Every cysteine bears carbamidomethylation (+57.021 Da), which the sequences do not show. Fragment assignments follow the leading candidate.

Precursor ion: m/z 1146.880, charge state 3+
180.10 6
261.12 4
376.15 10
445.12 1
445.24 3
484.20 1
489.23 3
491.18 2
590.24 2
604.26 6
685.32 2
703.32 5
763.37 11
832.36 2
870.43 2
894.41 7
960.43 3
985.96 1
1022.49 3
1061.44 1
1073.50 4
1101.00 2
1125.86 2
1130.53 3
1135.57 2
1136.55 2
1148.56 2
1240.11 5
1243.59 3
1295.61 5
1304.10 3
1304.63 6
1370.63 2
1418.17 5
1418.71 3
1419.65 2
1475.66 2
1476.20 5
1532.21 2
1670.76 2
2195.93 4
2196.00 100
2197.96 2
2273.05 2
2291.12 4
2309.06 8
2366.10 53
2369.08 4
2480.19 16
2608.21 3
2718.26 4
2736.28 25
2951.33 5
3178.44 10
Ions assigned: none made
Candidates: none found
Precursor neutral mass: 3437.618 Da

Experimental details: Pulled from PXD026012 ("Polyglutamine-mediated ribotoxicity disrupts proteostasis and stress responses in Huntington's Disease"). The study covers Homo sapiens and Mus musculus. The study asks how polyglutamine-expanded huntingtin disrupts translation, leading to ribosome pausing, collisions and eIF5A depletion in Huntington's disease models. Proteomics was done on isolated polysomes, including RNase-digested polysomes, and on detergent-resistant aggregate fractions from HD mouse brain and cultured cells. Sample details: method: HCD, Orbitrap MS/MS peak list (MaxQuant). Proteolysis was carried out with trypsin. Fragments with a clear isotope pattern were recalculated as singly charged ions.